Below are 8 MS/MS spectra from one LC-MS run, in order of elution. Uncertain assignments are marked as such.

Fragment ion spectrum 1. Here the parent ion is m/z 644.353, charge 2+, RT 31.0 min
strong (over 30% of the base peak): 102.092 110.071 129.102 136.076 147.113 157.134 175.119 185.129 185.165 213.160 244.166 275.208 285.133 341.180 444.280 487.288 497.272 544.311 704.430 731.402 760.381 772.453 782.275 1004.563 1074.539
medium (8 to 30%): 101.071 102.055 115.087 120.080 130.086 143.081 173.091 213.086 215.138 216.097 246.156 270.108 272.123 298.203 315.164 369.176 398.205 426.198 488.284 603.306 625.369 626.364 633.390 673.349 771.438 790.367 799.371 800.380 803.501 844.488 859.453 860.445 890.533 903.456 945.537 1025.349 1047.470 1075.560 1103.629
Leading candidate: LVSGAVSGGDPVTK picked at isotope +1, probability 90%
Mods: none
Calculated monoisotopic mass: 1285.6878 Da
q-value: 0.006
Residues whose order the peaks leave open: L1-V2, S3-A5, G8-D10, P11-T13
Peak assignments: y1-H2O = 129.102 | a2 = 185.165 | y8 = 760.381 | y4 = 444.280 | y12 = 1074.539 | y1 = 147.113 | b2 = 213.160 | y9 = 859.453 | y1-NH3 = 130.086 | y7 = 673.349

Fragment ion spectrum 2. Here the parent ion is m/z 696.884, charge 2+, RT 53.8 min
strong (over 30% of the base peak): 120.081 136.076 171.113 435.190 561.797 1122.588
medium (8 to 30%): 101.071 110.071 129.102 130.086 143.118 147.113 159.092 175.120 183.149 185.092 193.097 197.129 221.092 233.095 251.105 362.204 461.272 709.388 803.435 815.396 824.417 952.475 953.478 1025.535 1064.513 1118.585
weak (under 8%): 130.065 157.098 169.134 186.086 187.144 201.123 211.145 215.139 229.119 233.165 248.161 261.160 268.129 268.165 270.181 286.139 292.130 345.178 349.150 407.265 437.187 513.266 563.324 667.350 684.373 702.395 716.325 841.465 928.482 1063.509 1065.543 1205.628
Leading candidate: AVVPPIVM(ox)SATYK picked at isotope +1, probability 99%
Mods: oxidation on M8
Calculated monoisotopic mass: 1390.7530 Da
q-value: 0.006
Residues whose order the peaks leave open: A1-V2, M8-Y12
Peak assignments: imm(Y) = 136.076 | y10(2+) = 561.797 | b2 = 171.113 | y10 = 1122.588 | y9 = 1025.535 | y1-H2O = 129.102 | a2 = 143.118 | y1 = 147.113 | y7 = 815.396 | y1-NH3 = 130.086 | y6 = 716.325 | y8 = 928.482 | y9(2+) = 513.266 | int(VPPI) = 407.265 | b3 = 270.181

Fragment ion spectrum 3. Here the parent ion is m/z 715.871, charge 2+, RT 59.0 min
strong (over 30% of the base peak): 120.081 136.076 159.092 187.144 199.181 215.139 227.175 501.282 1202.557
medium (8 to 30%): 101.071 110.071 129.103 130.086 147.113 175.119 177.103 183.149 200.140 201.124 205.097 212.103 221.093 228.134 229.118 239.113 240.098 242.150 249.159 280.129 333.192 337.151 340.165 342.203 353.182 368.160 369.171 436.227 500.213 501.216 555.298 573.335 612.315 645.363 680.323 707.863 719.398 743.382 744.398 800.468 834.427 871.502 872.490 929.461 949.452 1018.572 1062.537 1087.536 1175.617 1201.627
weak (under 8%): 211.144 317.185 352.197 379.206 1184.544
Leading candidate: ILDGTWNQPAWK picked at isotope +2, probability 99%
Mods: none
Calculated monoisotopic mass: 1427.7197 Da
Residues whose order the peaks leave open: G4-T5, N7-Q8, P9-A10
Peak assignments: a2 = 199.181 | y4 = 501.282 | y10 = 1202.557 | b2 = 227.175 | imm(W) = 159.092 | y7 = 929.461 | y2 = 333.192 | y1-H2O = 129.103 | y1 = 147.113 | y6 = 743.382 | y5-NH3 = 612.315 | y9 = 1087.536 | imm(Q) = 101.071 | y1-NH3 = 130.086 | b3 = 342.203 | y10-H2O = 1184.544

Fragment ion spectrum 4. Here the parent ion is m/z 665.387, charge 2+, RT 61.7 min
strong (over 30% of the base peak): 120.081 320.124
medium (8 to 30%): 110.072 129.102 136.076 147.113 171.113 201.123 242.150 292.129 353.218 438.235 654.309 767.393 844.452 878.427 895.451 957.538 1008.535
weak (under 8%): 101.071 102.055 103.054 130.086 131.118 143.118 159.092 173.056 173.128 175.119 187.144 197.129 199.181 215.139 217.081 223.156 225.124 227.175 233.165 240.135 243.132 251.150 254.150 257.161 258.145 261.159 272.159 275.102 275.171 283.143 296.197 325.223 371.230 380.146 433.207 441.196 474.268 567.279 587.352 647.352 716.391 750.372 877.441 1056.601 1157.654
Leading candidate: VATVIQELGLER picked at isotope +2, probability 90%
Mods: none
Calculated monoisotopic mass: 1326.7507 Da
Residues whose order the peaks leave open: V1-A2, G9-E11
Peak assignments: y8 = 957.538 | b4-H2O = 353.218 | y7 = 844.452 | b2 = 171.113 | imm(Q) = 101.071 | b3-H2O = 254.150 | y1 = 175.119 | y6 = 716.391 | b3 = 272.159 | a2 = 143.118 | b4 = 371.230 | y4 = 474.268 | y5 = 587.352 | imm(E) = 102.055 | y9 = 1056.601 | y10 = 1157.654

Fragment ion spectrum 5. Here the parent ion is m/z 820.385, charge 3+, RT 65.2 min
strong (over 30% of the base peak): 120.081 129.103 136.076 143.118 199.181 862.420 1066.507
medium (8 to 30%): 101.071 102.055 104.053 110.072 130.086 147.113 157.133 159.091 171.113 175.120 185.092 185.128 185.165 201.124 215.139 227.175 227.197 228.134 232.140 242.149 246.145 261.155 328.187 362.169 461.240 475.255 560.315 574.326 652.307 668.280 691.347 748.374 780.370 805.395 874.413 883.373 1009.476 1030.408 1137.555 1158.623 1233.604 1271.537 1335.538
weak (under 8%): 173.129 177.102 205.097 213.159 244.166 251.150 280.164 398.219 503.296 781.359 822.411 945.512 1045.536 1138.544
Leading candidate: LQHFSNFFGDGAAGFGGGMGGTLGR picked at isotope +1, probability 98%
Mods: none
Calculated monoisotopic mass: 2457.1284 Da
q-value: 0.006
Residues whose order the peaks leave open: L1-Q2, H3-F7, F8-A12, G21-L23
Peak assignments: imm(F) = 120.081 | y10 = 862.420 | y12 = 1066.507 | imm(H) = 110.072 | y9 = 805.395 | y6 = 560.315 | y1 = 175.120 | y13 = 1137.555 | imm(Q) = 101.071 | y2 = 232.140 | y11 = 1009.476 | y8 = 748.374 | b7 = 874.413 | imm(M) = 104.053 | b2 = 242.149 | y7 = 691.347 | y5 = 503.296

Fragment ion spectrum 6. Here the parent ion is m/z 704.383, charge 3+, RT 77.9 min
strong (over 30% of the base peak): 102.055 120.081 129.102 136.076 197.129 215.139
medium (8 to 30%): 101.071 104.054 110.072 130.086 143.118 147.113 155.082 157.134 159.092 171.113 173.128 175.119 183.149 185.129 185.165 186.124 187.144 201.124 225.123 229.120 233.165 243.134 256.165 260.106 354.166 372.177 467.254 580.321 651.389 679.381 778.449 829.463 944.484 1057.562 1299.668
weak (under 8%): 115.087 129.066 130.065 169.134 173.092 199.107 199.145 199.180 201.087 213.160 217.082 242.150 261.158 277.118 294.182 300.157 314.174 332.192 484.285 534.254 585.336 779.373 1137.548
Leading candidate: ELEIALAANQIDMITHSLK picked at isotope +1, probability 99%
Mods: none
Calculated monoisotopic mass: 2109.1140 Da
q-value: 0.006
Residues whose order the peaks leave open: E1-L2, I4-A8, N9-Q10, M13-I14, H16-L18
Peak assignments: a2 = 215.139 | y1-H2O = 129.102 | a1 = 102.055 | b2 = 243.134 | y8 = 944.484 | imm(M) = 104.054 | y1 = 147.113 | y9 = 1057.562 | imm(Q) = 101.071 | b2-H2O = 225.123 | imm(H) = 110.072 | b3 = 372.177 | y11 = 1299.668 | y1-NH3 = 130.086 | b3-H2O = 354.166 | int(ALA) = 256.165 | y7 = 829.463 | b4-H2O = 467.254 | y16(3+) = 580.321 | y4 = 484.285 | y5 = 585.336

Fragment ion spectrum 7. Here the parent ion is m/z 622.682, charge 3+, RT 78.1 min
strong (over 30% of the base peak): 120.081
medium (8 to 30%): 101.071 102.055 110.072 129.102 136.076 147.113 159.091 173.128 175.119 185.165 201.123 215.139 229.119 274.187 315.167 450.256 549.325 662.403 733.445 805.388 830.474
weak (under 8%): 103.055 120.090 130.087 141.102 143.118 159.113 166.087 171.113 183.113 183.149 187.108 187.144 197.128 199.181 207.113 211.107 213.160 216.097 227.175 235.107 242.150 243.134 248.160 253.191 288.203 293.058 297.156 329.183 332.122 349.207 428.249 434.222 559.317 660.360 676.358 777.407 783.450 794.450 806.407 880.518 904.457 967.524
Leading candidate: VSQILELDSFALVTTTK picked at isotope +1, probability 99%
Mods: none
Calculated monoisotopic mass: 1864.0193 Da
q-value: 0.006
Residues whose order the peaks leave open: V1-S2, L5-L7, D8-S9
Peak assignments: imm(F) = 120.081 | y7 = 733.445 | y1-H2O = 129.102 | y5 = 549.325 | y6 = 662.403 | y4 = 450.256 | int(VT) = 201.123 | imm(Q) = 101.071 | imm(E) = 102.055 | y1 = 147.113 | int(VT-CO) = 173.128 | int(LD) = 229.119 | int(LE-CO) = 215.139 | b3 = 315.167 | int(LV-CO) = 185.165 | int(SF-CO) = 207.113 | y1-NH3 = 130.087 | int(QI) = 242.150 | int(LE) = 243.134 | b3-H2O = 297.156 | int(SQI) = 329.183 | b9-H2O = 967.524 | b2 = 187.108 | y8 = 880.518 | int(SQ) = 216.097 | y3 = 349.207 | int(LV) = 213.160 | int(IL-CO) = 199.181 | y2 = 248.160 | int(SF) = 235.107 | int(IL) = 227.175 | int(VT-H2O) = 183.113 | b4 = 428.249 | b7 = 783.450 | a2 = 159.113

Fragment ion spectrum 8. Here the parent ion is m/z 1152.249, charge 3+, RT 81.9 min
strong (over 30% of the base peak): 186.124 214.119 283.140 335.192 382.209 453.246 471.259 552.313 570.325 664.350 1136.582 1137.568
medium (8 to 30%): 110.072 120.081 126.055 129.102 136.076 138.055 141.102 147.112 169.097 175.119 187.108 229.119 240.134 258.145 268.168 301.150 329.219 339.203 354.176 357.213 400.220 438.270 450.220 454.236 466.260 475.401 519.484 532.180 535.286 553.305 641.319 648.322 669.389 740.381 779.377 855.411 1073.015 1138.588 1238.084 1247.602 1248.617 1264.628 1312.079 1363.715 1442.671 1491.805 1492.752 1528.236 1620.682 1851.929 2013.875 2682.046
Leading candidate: NVSVAVVGGGQDLVMYEDDKVQPFLETLDSTK picked at isotope +1, probability 75%; alternatively NVSVAVVGGGQDLVMYEDDKVQ(deam)PFLETLDSTK, probability 10%; alternatively NVSVAVVGGGQ(deam)DLVMYEDDKVQPFLETLDSTK, probability 5%
Peak assignments (first sequence): b2 = 214.119 | a2 = 186.124 | b3-H2O = 283.140 | b4-H2O = 382.209 | b5 = 471.259 | b6-H2O = 552.313 | y6 = 664.350 | b5-H2O = 453.246 | y3 = 335.192 | b6 = 570.325 | int(VSVA) = 357.213 | int(SVA) = 258.145 | b6-NH3 = 553.305 | y4 = 450.220 | imm(F) = 120.081 | imm(Y) = 136.076 | b5-NH3 = 454.236 | int(VS-H2O) = 169.097 | b3 = 301.150 | y1 = 147.112 | int(VS) = 187.108 | y1-H2O = 129.102 | b7 = 669.389 | b4 = 400.220 | int(DL) = 229.119 | int(SVA-H2O) = 240.134

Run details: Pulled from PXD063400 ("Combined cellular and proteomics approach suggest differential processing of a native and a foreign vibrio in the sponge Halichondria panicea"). The analysed material came from Halichondria panicea. The sample: material: dissociated sponge cells. Proteins were subjected to digestion with trypsin. Setup: Q Exactive Plus, HCD.